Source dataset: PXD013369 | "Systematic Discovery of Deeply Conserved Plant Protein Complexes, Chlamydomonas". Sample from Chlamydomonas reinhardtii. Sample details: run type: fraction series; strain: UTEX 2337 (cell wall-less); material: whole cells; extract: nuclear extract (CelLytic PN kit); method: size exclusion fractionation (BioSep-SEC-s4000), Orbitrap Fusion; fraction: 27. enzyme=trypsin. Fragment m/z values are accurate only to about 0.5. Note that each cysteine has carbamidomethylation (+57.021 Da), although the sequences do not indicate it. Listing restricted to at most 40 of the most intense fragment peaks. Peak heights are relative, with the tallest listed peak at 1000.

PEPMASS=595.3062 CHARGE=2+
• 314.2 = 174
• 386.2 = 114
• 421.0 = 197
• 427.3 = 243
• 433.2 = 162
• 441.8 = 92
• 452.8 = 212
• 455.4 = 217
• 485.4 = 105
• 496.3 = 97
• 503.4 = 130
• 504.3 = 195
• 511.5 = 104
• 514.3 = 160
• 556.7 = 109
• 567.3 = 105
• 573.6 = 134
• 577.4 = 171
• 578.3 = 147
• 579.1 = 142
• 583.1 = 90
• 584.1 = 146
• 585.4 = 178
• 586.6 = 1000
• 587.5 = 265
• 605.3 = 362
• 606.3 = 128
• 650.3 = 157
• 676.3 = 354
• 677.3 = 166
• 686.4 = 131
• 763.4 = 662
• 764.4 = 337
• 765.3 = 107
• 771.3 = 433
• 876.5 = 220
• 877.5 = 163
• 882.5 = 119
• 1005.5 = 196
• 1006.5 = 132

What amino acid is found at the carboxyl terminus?
Lysine [K].

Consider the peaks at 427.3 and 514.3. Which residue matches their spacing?
Gap: 87.0 | Match: serine (S) | Residue mass: 87.0

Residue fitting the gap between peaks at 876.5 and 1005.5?
Measured gap 129.0 versus residue mass 129.0: a match to glutamate (E).

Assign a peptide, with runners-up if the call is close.
- LAELSATADGGGK | confident

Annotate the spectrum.
314.2: b3, 427.3: b4, 433.2: y5, 496.3: b5-H2O, 503.4: y11(2+), 504.3: y6, 514.3: b5, 567.3: b6-H2O, 585.4: b6, 586.6: parent-H2O(2+), 605.3: y7, 606.3: y7 13C, 676.3: y8, 677.3: y8 13C, 686.4: b7, 763.4: y9, 764.4: y9 13C, 876.5: y10, 1005.5: y11, 1006.5: y11 13C

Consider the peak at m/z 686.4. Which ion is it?
The ion at m/z 686.4 is b7, corresponding to the first 7 residues (LAELSAT), charge 1+.